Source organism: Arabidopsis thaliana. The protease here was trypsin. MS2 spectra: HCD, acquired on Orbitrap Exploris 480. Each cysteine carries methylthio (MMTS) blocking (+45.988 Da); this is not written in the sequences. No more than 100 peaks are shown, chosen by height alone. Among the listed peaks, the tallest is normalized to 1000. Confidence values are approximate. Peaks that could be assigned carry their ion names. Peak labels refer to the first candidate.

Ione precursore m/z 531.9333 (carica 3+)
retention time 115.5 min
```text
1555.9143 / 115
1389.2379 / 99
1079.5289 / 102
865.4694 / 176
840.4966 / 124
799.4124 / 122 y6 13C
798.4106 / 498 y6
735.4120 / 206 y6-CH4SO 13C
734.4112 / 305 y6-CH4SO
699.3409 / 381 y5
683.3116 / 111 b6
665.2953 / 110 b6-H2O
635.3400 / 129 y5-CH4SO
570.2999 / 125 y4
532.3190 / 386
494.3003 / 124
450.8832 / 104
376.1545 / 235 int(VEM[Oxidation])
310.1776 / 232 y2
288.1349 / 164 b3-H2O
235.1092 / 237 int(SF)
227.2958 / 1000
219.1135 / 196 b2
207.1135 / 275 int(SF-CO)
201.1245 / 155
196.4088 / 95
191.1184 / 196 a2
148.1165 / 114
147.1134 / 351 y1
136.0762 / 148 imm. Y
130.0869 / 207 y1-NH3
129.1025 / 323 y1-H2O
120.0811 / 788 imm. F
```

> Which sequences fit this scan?
FASFETIVEM[Oxidation]IYK
Assignment confidence: almost certain, 99%

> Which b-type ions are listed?
b2 and b6.

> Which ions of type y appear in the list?
y1, y2, y4, y5 and y6.